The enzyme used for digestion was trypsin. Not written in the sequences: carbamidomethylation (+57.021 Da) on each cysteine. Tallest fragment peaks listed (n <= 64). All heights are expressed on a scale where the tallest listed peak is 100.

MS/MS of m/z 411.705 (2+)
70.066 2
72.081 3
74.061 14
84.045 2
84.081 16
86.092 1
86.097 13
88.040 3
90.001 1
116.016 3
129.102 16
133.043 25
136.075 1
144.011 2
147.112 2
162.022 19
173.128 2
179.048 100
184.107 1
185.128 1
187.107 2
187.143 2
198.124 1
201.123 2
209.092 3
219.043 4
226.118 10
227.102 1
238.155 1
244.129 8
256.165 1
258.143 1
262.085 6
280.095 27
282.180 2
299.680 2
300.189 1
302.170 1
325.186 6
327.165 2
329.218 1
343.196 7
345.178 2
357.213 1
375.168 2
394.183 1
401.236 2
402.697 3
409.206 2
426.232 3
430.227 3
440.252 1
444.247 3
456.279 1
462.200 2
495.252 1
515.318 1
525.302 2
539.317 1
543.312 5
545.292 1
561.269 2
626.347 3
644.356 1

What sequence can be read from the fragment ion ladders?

The precursor ion at m/z 411.705 carries charge 2+, so its neutral mass is 821.395 Da.

b ladder as read from the N-terminus, with a proton (1.007) as the base:
b2 244.129: +243.122 = a mass that would fit D + K, or R + S
b3 343.196: +99.067 = V
b4 430.227: +87.031 = S
b5 543.312: +113.085 = L/I
b6 644.356: +101.044 = T
MH+ less water exceeds the last b ion by 160.04, corresponding to C(+57.02)

Result: {243.122}VSLTC, incomplete where a mass is shown. Leu and Ile weigh the same, so both are written L.

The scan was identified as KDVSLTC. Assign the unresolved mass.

243.122: KD, 243.122 by calculation
Calculated mass 821.395 Da; observed 821.395 Da.

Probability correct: 0.98
Explained peaks: 179.048 = y1 | 280.095 = y2 | 244.129 = b2 | 343.196 = b3 | 430.227 = b4 | 543.312 = b5 | 644.356 = b6 | 262.085 = y2-H2O | 375.168 = y3-H2O | 462.200 = y4-H2O | 561.269 = y5-H2O | 226.118 = b2-H2O | 227.102 = b2-NH3 | 325.186 = b3-H2O | 525.302 = b5-H2O | 626.347 = b6-H2O | 515.318 = a5 | 402.697 = parent-H2O++ | 173.128 = int(SL-CO) | 187.107 = int(VS) | 201.123 = int(SL) | 282.180 = int(VSL-H2O) | 300.189 = int(VSL) | 302.170 = int(SLT) | 401.236 = int(VSLT) | 72.081 = immonium V | 74.061 = immonium T | 84.081 = immonium K-NH3 | 86.097 = immonium L/I | 88.040 = immonium D | 133.043 = immonium C(cam)